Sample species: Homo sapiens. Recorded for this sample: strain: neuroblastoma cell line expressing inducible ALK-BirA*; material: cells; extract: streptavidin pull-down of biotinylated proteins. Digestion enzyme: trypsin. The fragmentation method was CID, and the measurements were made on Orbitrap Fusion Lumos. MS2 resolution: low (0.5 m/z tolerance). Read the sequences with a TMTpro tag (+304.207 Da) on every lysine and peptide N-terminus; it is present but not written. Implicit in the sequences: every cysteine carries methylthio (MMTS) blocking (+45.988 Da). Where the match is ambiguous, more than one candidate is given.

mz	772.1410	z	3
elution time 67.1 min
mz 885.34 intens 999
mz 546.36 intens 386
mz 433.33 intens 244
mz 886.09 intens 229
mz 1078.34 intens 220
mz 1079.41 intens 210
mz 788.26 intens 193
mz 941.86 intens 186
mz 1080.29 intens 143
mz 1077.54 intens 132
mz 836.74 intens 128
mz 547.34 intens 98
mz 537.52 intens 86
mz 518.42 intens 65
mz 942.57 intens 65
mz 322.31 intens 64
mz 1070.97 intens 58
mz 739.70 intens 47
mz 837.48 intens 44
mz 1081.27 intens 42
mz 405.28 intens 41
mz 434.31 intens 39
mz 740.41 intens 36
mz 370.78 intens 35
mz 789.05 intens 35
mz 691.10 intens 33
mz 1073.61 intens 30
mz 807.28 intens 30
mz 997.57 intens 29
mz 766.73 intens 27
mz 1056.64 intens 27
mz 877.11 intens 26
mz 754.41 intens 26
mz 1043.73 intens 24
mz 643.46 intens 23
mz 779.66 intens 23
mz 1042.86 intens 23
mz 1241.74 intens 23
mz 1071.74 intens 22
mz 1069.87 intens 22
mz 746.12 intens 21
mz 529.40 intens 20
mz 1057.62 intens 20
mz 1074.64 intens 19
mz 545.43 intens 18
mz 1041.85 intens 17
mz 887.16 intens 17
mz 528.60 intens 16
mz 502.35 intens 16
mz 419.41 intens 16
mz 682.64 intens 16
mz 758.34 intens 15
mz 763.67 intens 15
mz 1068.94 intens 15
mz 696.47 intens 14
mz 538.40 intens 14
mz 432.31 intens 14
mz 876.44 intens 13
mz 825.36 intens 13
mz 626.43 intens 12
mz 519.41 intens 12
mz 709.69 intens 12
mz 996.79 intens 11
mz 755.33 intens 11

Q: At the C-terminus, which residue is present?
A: The residue is arginine (R).

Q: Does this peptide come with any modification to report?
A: No, there is none to report.

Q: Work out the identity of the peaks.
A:
y9	1073.61
y9(2+)	537.52
y12(2+)	691.10
y13(2+)	739.70
y14(2+)	788.26
y15(2+)	836.74
y16(2+)	885.34
y17(2+)	941.86
b1	433.33
b2	546.36
b3	643.46
b4	740.41
b5	837.48
b9	1241.74
b17(2+)	1070.97
y9-NH3	1056.64
a1	405.28
a2	518.42
b1 isotope	434.31
b2 isotope	547.34
y9-NH3 isotope	1057.62
y9 isotope	1074.64

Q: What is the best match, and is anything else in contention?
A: QLPPPPPPIPPPRPLIQR (99%)